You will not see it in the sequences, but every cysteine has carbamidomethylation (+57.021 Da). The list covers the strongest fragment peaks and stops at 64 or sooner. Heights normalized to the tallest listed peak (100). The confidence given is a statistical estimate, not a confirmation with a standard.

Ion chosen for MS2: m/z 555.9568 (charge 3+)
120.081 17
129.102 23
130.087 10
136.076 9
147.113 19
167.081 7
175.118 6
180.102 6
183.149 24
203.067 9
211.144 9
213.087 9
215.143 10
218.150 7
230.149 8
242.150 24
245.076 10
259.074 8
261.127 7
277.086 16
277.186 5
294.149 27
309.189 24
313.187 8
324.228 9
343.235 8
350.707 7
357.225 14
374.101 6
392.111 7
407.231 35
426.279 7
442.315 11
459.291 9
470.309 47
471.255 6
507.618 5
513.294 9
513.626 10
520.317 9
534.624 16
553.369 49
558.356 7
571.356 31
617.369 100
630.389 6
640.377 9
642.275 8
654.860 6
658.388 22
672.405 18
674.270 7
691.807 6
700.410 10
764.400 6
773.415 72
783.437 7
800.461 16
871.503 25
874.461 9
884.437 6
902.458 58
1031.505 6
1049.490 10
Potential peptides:
- RVTITSDEM(ox)PILM(ox)K (confident, 99%)
Elemental formula: C70H124N18O24S2; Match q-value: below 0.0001; From protein: K Homology domain-containing protein (Esi_0037_0044, D8LLL1); Residues: 620-633; Taxon: Ectocarpus siliculosus; Neutral mass: 1664.849 Da
Annotation:
147.113,y1+
294.149,y2+
407.231,y3+
520.317,y4+
617.369,y5+
309.189,y5++
764.400,y6+
357.225,b3+
470.309,b4+
571.356,b5+
658.388,b6+
773.415,b7+
902.458,b8+
1049.490,b9+
129.102,y1-H2O+
130.087,y1-NH3+
230.149,y2-CH4SO+
343.235,y3-CH4SO+
553.369,y5-CH4SO+
700.410,y6-CH4SO+
1031.505,y9-CH4SO+
120.081,b2-NH3++
640.377,b6-H2O+
442.315,a4+
874.461,a8+
534.624,prec-CH4SO+++
183.149,int PI-CO
203.067,int SD
211.144,int PI
245.076,int DE
259.074,int EM(ox)-H2O
261.127,int LM(ox)
277.086,int EM(ox)
324.228,int PIL
374.101,int DEM(ox)-H2O
392.111,int DEM(ox)

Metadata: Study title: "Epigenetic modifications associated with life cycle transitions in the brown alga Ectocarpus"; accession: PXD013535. Taxon: Ectocarpus siliculosus. Protease used: trypsin. Peptides were fragmented with HCD and the spectra were recorded on Q Exactive HF-X.